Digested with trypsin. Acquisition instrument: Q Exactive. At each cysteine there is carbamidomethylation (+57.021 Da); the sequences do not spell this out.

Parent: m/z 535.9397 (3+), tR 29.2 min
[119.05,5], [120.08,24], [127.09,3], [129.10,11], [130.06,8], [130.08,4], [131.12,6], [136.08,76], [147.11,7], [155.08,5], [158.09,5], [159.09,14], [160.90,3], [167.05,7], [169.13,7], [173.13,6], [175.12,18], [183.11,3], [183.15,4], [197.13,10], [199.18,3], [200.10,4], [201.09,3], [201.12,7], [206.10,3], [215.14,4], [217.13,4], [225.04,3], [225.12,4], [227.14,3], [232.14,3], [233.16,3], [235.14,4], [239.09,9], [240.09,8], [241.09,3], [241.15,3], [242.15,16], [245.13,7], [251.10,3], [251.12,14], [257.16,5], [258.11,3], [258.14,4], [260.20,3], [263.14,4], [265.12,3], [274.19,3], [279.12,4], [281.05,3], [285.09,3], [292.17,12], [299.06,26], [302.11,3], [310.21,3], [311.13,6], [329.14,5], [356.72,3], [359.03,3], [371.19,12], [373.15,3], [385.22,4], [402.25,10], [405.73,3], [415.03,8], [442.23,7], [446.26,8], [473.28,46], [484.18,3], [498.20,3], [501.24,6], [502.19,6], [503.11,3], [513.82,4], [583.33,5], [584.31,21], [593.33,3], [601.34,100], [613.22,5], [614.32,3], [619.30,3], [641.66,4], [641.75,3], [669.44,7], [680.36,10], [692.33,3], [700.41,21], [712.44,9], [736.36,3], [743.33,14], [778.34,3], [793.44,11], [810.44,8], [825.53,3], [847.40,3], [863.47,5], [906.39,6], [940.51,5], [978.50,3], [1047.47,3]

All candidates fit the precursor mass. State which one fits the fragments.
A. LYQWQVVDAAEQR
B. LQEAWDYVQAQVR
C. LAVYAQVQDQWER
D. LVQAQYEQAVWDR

It is B, LQEAWDYVQAQVR. Ion matches (b and y): 1 for A, 13 for B, 1 for C and 1 for D.

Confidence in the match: 0.99
Assignments: 175.12 -> y(1)+; 274.19 -> y(2)+; 402.25 -> y(3)+; 473.28 -> y(4)+; 601.34 -> y(5)+; 700.41 -> y(6)+; 863.47 -> y(7)+; 978.50 -> y(8)+; 242.15 -> b(2)+; 371.19 -> b(3)+; 442.23 -> b(4)+; 743.33 -> b(6)+; 906.39 -> b(7)+; 158.09 -> y(1)-NH3+; 257.16 -> y(2)-NH3+; 385.22 -> y(3)-NH3+; 584.31 -> y(5)-NH3+; 225.12 -> b(2)-NH3+; 200.10 -> int QA; 201.09 -> int EA; 235.14 -> int YV-CO; 240.09 -> int QE-H2O; 258.11 -> int QE; 263.14 -> int YV; 302.11 -> int WD; 311.13 -> int QEA-H2O; 329.14 -> int QEA; 373.15 -> int AWD; 502.19 -> int EAWD; 136.08 -> imm. Y; 159.09 -> imm. W